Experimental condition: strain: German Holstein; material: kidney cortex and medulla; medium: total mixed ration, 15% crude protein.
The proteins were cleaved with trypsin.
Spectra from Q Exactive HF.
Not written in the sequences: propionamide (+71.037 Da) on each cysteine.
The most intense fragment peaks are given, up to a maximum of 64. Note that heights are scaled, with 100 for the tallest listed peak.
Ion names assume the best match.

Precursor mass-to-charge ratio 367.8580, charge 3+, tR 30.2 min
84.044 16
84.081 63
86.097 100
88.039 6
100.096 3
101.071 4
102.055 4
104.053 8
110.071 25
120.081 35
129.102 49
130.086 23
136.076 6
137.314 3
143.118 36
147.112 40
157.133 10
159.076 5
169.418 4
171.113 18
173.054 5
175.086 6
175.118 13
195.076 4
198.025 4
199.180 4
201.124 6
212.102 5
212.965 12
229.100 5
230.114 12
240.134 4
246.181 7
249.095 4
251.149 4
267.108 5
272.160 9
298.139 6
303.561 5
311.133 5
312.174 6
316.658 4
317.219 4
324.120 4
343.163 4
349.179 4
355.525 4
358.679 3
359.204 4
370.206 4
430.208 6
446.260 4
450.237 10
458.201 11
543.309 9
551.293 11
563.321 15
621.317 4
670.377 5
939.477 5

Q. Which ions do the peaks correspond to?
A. [(84.04, "imm. E-H2O"), (84.08, "imm. K-NH3"), (101.07, "imm. Q"), (102.06, "imm. E"), (104.05, "imm. M"), (129.10, "y1-H2O+"), (130.09, "y1-NH3+"), (147.11, "y1+"), (212.10, "b2-H2O+"), (230.11, "b2+"), (246.18, "y2+"), (272.16, "y5++"), (317.22, "y3+"), (430.21, "a4+"), (446.26, "y4+"), (458.20, "b4+"), (543.31, "y5+")]

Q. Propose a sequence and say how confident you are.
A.
1. TQPMTPEAVK (confident)

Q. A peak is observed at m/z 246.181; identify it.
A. The ion y2+ accounts for m/z 246.181: the last 2 residues (VK), charge 1+.

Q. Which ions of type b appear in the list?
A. b2 and b4.

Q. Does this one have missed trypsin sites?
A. No.